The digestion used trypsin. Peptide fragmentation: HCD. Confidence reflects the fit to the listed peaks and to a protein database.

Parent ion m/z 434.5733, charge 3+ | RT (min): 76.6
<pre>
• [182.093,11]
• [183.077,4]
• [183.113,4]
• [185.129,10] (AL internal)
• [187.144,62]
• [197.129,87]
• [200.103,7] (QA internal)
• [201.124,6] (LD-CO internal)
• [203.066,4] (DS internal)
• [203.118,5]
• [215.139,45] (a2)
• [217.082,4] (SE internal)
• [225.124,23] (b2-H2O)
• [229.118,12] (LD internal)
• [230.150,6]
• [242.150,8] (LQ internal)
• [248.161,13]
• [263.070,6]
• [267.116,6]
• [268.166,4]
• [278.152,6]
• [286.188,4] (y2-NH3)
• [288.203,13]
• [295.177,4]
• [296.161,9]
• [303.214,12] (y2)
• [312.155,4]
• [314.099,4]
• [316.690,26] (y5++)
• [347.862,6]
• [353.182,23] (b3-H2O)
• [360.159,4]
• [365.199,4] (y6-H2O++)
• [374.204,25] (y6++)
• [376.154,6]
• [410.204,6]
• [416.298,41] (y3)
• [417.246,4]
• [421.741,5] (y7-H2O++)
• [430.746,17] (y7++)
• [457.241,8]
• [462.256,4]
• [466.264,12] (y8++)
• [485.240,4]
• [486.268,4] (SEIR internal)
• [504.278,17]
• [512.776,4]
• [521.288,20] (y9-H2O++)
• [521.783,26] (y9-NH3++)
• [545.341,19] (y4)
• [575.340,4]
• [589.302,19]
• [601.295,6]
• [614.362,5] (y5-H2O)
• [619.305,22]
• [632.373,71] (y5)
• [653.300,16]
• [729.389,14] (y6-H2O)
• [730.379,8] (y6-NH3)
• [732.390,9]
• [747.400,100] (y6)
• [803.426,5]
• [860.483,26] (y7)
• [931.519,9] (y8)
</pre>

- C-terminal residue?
  It is lysine (K).

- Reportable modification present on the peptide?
  None.

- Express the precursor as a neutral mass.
  Mass (neutral) 1300.698 Da, computed as (m/z − 1.00728) × 3.

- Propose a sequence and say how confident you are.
  - ELQALDSEIRK [99%]

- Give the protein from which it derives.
  Adhesion protein, putative (CT2106, Q8KAQ0), residues 228 to 238.

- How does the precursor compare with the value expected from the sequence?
  The computed m/z is 434.5735; the error is therefore -0.5 ppm.